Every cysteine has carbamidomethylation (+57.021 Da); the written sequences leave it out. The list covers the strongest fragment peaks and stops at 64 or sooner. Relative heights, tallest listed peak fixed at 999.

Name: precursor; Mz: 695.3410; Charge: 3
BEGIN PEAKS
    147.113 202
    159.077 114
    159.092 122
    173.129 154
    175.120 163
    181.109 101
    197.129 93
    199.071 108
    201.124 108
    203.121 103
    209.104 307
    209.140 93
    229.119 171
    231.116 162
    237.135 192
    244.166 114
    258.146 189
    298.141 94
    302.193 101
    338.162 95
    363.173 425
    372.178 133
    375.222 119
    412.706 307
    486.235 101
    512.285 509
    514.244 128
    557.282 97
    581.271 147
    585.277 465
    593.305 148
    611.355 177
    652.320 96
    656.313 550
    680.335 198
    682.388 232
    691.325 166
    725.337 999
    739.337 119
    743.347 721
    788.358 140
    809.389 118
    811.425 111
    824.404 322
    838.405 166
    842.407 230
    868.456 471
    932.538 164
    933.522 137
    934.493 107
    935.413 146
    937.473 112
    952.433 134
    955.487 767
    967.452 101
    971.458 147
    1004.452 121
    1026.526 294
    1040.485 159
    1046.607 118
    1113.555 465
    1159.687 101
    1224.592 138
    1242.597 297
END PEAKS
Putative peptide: HAFTGAASVESASGEAVHVEK
Chance of being right: 0.99
PTMs: none | Calculated monoisotopic mass: 2082.9970 Da | Share of listed intensity explained: 73% | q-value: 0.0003 | Observed mass: 2083.001 Da
Assignments: 147.11 y(1); 159.08 internal TG; 181.11 a(2); 201.12 internal VE-28; 209.10 b(2); 209.14 internal VH-28; 229.12 internal VE; 237.14 internal VH; 258.15 y(2)-18; 338.16 b(3)-18; 363.17 b(8)-18^2+; 372.18 b(8)^2+; 375.22 y(3); 412.71 b(9)-18^2+; 486.24 b(10)^2+; 512.29 y(4); 514.24 b(5); 557.28 y(11)^2+; 585.28 b(6); 611.36 y(5); 656.31 b(7); 682.39 y(6); 725.34 b(8)-18; 743.35 b(8); 811.43 y(7); 824.40 b(9)-18; 842.41 b(9); 868.46 y(8); 937.47 y(9)-18; 955.49 y(9); 971.46 b(10); 1026.53 y(10); 1040.49 b(11)-18; 1113.56 y(11); 1224.59 y(12)-18; 1242.60 y(12)

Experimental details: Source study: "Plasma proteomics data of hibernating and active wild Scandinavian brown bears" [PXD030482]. The sample originates from Ursus arctos arctos. Recorded for this sample: material: blood plasma (EDTA); extract: 50K MWCO filter permeate. Protease: trypsin. Acquisition details: instrument Q Exactive HF, fragmentation HCD.